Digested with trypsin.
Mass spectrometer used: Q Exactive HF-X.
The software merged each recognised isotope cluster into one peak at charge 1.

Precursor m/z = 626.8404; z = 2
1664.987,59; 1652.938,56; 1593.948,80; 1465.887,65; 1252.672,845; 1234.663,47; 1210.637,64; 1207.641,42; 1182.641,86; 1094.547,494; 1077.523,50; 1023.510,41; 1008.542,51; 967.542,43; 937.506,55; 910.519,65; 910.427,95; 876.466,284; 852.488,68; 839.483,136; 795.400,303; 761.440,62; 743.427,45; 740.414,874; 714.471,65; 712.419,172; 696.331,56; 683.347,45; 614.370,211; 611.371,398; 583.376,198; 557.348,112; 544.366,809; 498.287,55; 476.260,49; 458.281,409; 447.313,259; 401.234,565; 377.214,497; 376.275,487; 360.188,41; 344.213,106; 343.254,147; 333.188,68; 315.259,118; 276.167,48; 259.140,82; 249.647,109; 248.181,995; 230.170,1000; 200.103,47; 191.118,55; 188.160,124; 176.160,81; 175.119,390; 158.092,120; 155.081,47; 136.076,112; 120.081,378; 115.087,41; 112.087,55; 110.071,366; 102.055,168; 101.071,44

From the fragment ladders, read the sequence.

The neutral mass is 1251.666 Da for the 2+ precursor at m/z 626.8404.

y ladder from the C-terminus, baseline water + proton = 19.018:
y1 175.119: +156.101 = R
y2 276.167: +101.048 = T
y3 377.214: +101.047 = T
y(n) 696.331: +319.117 = an unresolved gap
y(n) 795.400: +99.069 = V
y(n) 910.427: +115.027 = D
Delta mass, final y ion to intact peptide (MH+): 342.25 = L/I with the terminal +229.16

With a proton (1.007) as the starting point, the b ladder from the N-terminus reads:
b1 343.254: +342.247 = L/I with the terminal +229.16
b2 458.281: +115.027 = D
b3 557.348: +99.067 = V
b4 614.370: +57.022 = G
b5 761.440: +147.070 = F
b6 876.466: +115.026 = D
Difference between MH+ less water and the last b ion: 358.20 = an unresolved gap

Record: peptide [TMT6plex]-LDVGFDTTR, matched; mass 1251.666 Da, calculated. The masses do not tell L from I, so that choice is not read from the ladders.

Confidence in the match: 99%
Identified fragments: 175.119: y(1), 276.167: y(2), 377.214: y(3), 696.331: y(6), 795.400: y(7), 910.427: y(8), 343.254: b(1), 458.281: b(2), 557.348: b(3), 614.370: b(4), 761.440: b(5), 876.466: b(6), 158.092: y(1)-NH3, 259.140: y(2)-NH3, 360.188: y(3)-NH3, 743.427: b(5)-H2O, 315.259: a(1), 1252.672: p, 112.087: imm. R-NH3, 120.081: imm. F, 230.170: intact tag